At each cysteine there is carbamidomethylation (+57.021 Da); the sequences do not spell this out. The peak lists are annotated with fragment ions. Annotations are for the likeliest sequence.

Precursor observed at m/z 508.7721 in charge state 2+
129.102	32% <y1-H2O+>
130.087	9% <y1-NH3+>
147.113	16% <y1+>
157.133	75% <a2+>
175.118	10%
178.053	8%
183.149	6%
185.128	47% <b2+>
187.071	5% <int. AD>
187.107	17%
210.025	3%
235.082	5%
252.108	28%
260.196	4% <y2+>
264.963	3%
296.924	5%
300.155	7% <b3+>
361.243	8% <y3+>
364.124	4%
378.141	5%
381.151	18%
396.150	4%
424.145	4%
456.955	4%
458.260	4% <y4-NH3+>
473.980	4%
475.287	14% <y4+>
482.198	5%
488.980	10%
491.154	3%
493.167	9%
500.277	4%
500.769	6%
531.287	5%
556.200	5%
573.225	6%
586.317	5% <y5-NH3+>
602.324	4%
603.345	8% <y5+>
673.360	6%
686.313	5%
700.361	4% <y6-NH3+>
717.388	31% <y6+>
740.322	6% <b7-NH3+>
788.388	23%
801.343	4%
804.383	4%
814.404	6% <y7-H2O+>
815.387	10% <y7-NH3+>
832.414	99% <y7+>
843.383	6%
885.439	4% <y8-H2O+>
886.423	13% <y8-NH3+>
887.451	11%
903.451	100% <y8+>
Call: IADNQNTLK
Estimated confidence: about even, 50%
Other candidates: LADNQNTLK - about even, 50%
I/L variants: identical fragment masses.
Measured neutral mass: 1015.530 Da

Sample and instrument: Experimental condition: material: biological traces on historical clothing; extract: SDS-PAGE single band, trypsin digest. The digest was prepared with trypsin. What were the spectra measured on? Orbitrap Astral.